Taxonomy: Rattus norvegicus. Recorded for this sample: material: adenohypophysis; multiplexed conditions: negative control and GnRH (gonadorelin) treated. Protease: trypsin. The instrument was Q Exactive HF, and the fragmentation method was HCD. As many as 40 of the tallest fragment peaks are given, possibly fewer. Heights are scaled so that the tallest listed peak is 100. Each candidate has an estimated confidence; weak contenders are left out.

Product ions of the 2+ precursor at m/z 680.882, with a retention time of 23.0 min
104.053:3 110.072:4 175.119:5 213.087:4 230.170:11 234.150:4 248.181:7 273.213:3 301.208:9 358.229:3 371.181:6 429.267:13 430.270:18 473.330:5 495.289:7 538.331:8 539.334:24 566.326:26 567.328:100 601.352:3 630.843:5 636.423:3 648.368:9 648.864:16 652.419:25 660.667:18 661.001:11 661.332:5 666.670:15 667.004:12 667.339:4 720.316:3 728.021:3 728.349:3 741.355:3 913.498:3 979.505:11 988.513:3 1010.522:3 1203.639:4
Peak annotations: 175.119 -> y1 | 301.208 -> b1 | 273.213 -> a1 | 230.170 -> tag ion
Peptide candidates: {"(tmt)-AVAFQNPQTR": 0.60, "(tmt)-AEVTEAARQR picked at isotope +1": 0.05, "other": 0.35}
Another sequence also explains some of the peaks.
Precursor neutral mass: 1359.749 Da